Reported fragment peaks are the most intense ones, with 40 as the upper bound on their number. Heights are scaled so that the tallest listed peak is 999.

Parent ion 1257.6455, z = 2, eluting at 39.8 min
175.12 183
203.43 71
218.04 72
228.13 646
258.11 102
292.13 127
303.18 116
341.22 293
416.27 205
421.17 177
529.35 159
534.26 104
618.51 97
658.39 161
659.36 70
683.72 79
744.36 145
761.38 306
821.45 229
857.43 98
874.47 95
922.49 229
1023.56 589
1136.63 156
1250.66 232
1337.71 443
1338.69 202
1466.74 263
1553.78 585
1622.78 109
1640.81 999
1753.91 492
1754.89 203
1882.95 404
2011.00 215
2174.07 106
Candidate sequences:
#1 LNIYQELSSESNITTYEIIQR - confident, 99%
PTMs: none
Elemental formula: C110H176N28O39
Theoretical neutral mass: 2513.2649 Da
Precursor error: +4.6 ppm
Intensity explained: 90%
Observed mass: 2513.276 Da
Peak identities: 175.12 is y1 | 228.13 is b2 | 258.11 is internal QE | 292.13 is internal YQ | 303.18 is y2 | 341.22 is b3 | 416.27 is y3 | 421.17 is internal YQE | 529.35 is y4 | 658.39 is y5 | 744.36 is b6-NH3 | 761.38 is b6 | 821.45 is y6 | 857.43 is b7-NH3 | 874.47 is b7 | 922.49 is y7 | 1023.56 is y8 | 1136.63 is y9 | 1250.66 is y10 | 1337.71 is y11 | 1466.74 is y12 | 1553.78 is y13 | 1622.78 is y14-H2O | 1640.81 is y14 | 1753.91 is y15 | 1882.95 is y16 | 2011.00 is y17 | 2174.07 is y18

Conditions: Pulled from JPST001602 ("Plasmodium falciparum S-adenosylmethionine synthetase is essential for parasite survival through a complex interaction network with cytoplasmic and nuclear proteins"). Experimental condition: organism: Plasmodium falciparum; strain: NF54; extract: streptavidin pull-down of biotinylated proteins; method: nanoLC-MS/MS Orbitrap Exploris 480 DDA positive mode. Digestion enzyme: trypsin. Fragmentation | HCD.